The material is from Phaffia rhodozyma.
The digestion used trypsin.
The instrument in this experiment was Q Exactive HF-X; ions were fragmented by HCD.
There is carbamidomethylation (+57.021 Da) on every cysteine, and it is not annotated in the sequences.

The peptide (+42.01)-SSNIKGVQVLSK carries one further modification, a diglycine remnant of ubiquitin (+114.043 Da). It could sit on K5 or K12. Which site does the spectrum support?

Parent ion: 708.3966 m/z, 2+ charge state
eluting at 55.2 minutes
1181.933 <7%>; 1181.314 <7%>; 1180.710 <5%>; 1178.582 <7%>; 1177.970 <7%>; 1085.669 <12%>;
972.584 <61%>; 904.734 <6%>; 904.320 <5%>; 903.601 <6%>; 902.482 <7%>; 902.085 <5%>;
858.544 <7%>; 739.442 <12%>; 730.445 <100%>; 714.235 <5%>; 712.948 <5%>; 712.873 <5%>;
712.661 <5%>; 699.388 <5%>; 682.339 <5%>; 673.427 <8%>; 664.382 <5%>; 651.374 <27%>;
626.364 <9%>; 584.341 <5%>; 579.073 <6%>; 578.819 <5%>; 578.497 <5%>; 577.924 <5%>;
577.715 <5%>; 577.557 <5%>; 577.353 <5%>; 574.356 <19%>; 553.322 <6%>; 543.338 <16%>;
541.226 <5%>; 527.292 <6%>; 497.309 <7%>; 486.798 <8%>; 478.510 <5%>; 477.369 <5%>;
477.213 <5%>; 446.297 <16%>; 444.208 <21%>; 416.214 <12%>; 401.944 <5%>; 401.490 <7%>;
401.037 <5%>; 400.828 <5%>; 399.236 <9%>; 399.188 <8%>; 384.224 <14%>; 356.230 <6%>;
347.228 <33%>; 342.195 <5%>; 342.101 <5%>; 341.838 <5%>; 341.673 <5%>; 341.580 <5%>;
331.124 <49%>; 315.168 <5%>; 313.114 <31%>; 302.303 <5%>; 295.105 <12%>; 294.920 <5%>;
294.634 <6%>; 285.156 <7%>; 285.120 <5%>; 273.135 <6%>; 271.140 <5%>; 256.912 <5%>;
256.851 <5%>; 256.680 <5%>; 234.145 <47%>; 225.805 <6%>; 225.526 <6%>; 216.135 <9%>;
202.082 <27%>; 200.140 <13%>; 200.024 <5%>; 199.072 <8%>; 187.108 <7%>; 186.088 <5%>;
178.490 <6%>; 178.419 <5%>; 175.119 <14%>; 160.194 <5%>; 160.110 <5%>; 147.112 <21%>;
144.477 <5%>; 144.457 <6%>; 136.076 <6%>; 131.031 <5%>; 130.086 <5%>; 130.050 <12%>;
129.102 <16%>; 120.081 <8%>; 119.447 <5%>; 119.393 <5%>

Result: site K5, (+42.01)-SSNIK(+114.04)GVQVLSK. y2 at 234.145, y3 at 347.228 and y7 at 730.445 will fit K5 but will not fit K12.

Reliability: 99%
Ions assigned:
m/z 129.102: y1-H2O
m/z 130.050: b1
m/z 130.086: y1-NH3
m/z 147.112: y1
m/z 199.072: b2-H2O
m/z 202.082: int(SN)
m/z 216.135: y2-H2O
m/z 234.145: y2
m/z 285.156: int(GVQ)
m/z 313.114: b3-H2O
m/z 315.168: int(SNI)
m/z 331.124: b3
m/z 347.228: y3
m/z 356.230: int(IK(+114.04))
m/z 384.224: int(GVQV)
m/z 399.236: int(K(+114.04)GV)
m/z 416.214: a4
m/z 444.208: b4
m/z 446.297: y4
m/z 486.798: y8 2+
m/z 527.292: int(NIK(+114.04)G)
m/z 543.338: y9 2+
m/z 574.356: y5
m/z 673.427: y6
m/z 699.388: p-H2O 2+
m/z 730.445: y7
m/z 972.584: y8
m/z 1085.669: y9